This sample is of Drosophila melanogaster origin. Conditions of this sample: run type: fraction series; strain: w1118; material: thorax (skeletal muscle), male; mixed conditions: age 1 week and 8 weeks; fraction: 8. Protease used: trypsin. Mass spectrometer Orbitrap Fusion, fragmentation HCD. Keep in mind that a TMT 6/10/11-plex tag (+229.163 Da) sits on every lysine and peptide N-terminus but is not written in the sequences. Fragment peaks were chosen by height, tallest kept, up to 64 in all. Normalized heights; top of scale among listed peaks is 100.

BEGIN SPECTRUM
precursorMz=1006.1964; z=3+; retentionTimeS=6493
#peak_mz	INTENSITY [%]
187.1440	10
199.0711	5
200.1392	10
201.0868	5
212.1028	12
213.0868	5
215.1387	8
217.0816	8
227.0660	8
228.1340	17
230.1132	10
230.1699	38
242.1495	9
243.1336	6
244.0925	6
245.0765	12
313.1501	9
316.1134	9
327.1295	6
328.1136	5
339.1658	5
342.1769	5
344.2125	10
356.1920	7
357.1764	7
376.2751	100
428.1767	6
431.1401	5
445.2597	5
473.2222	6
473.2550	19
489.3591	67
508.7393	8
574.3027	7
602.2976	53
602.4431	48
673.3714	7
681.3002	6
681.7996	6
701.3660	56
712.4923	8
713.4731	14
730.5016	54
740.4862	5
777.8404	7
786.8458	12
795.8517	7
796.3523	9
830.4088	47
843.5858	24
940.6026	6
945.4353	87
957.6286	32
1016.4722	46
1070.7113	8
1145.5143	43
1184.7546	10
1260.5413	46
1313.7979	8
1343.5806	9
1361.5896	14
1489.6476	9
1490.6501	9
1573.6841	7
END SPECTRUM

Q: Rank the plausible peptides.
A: NEEVEDAEDTQTLENLNIQLIK, confident

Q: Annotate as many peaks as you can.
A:
187.1440 → TL-CO internal
199.0711 → DT-H2O internal
200.1392 → NL-CO internal
201.0868 → AE internal
212.1028 → TQ-H2O internal
215.1387 → TL internal
217.0816 → DT internal
227.0660 → ED-H2O internal
228.1340 → NL internal
230.1132 → TQ internal
230.1699 → tag ion
242.1495 → IQ internal
243.1336 → LE internal
244.0925 → EN internal
245.0765 → ED internal
316.1134 → EDA internal
339.1658 → LEN-H2O internal
342.1769 → NLN internal
344.2125 → b1
356.1920 → NIQ internal
357.1764 → LEN internal
376.2751 → y1
431.1401 → DAED internal
445.2597 → a2
473.2550 → b2
489.3591 → y2
574.3027 → a3
602.2976 → b3
602.4431 → y3
673.3714 → a4
701.3660 → b4
712.4923 → y4-H2O
713.4731 → y4-NH3
730.5016 → y4
830.4088 → b5
843.5858 → y5
940.6026 → y6-NH3
945.4353 → b6
957.6286 → y6
1016.4722 → b7
1070.7113 → y7
1145.5143 → b8
1184.7546 → y8
1260.5413 → b9
1313.7979 → y9
1343.5806 → b10-H2O
1361.5896 → b10
1489.6476 → b11
1490.6501 → b11 13C